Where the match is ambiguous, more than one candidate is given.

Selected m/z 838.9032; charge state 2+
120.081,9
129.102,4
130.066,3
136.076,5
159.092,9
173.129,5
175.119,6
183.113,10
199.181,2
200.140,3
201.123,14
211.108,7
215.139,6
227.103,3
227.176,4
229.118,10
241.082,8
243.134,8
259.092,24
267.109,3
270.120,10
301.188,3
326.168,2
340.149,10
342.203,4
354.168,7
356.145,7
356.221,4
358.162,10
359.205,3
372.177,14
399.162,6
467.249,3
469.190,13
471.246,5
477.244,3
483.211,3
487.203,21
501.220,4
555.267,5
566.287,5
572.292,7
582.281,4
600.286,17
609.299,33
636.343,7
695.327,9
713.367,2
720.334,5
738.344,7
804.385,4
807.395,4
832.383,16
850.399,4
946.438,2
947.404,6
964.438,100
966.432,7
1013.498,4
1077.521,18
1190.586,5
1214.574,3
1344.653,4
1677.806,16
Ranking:
1. EVEELLPEEPIEHN - firm
Molecular formula: C73H113N17O28
Intensity explained: 71%
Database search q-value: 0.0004
Annotation:
270.120 → y2 +HN
399.162 → y3 +E
609.299 → y5 +PI
738.344 → y6 +E
964.438 → y8 +PE
1077.521 → y9 +L
229.118 → b2 +EV
358.162 → b3 +E
487.203 → b4 +E
600.286 → b5 +L
713.367 → b6 +L
720.334 → y6-H2O
947.404 → y8-NH3
211.108 → b2-H2O
340.149 → b3-H2O
469.190 → b4-H2O
582.281 → b5-H2O
201.123 → a2
572.292 → a5
199.181 → int LL-CO
215.139 → int EL-CO
227.103 → int PE
227.176 → int LL
241.082 → int EE-H2O
243.134 → int EL
259.092 → int EE
267.109 → int EH
354.168 → int EEL-H2O
356.145 → int PEE
356.221 → int ELL
372.177 → int EEL
471.246 → int VEEL
477.244 → int PIEH
695.327 → int PEEPIE

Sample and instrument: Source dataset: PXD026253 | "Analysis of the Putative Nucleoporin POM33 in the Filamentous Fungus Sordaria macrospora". Origin (species): Sordaria macrospora. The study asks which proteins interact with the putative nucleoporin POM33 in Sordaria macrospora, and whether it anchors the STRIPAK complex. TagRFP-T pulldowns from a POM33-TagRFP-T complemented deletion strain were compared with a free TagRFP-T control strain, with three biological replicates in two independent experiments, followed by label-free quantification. The sample: material: mycelium; medium: biomalt maize medium (BMM), liquid; time: 3 days growth; extract: anti-TagRFP-T pulldown, in-gel tryptic digest. Protease for the digest: trypsin. Tandem mass spectra were obtained on Q Exactive HF. The peak lists were processed by MaxQuant, which moves fragments of known charge to their 1+ m/z.